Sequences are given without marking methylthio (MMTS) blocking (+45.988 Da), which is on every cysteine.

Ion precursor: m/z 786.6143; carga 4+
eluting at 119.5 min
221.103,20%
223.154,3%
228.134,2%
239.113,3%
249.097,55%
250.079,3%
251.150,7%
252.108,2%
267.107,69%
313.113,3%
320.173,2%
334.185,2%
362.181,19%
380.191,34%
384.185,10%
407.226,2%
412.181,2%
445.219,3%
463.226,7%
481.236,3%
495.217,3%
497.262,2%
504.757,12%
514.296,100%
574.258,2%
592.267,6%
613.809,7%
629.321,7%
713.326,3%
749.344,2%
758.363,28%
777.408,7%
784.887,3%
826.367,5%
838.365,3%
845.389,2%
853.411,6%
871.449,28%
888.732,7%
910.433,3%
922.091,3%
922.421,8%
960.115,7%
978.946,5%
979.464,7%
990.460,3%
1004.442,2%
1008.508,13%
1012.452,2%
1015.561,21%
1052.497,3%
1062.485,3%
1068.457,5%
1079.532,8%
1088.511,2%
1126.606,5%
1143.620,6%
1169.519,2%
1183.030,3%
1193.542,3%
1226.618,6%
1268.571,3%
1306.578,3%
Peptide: EHLTEGGNMAFHNHLNDFAHIEDPLER
Posterior probability: 0.99
PTMs: none
Chemical formula: C136H199N41O44S
Precursor mass error: -1.1 ppm
Bonds covered: 16 of 26
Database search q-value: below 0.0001
From protein: Inorganic phosphate transporter PHO84 (PHO84, P25297)
Protein positions: 19-45
Stretches of unproven order: E1-H2, G6-N8, M9-A10, F11-H12, L15-D17, P24-R27
Ion assignments: 223.15 = internal HL-CO, 228.13 = internal LN, 239.11 = a2, 249.10 = b2-H2O, 251.15 = internal HL, 252.11 = internal HN, 267.11 = b2, 362.18 = b3-H2O, 380.19 = b3, 463.23 = b4-H2O, 481.24 = b4, 495.22 = internal HIED, 504.76 = y8^2, 514.30 = y4, 592.27 = b5-H2O, 613.81 = y10^2, 629.32 = y5, 758.36 = y6, 784.89 = y13^2, 838.37 = b8, 845.39 = y22^3, 853.41 = y14^2, 871.45 = y7, 910.43 = y15^2, 922.09 = y24^3, 922.42 = y24^3 M+1, 1008.51 = y8, 1052.50 = y17^2, 1068.46 = b19^2, 1079.53 = y9, 1193.54 = b21^2, 1226.62 = y10

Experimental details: Sample source (organism): Saccharomyces cerevisiae. Sample details: material: whole cell lysate, affinity pulldown eluate; medium: YPD; time: mid-exponential phase. The peptides come from proteins digested with trypsin. The instrument used was Q Exactive.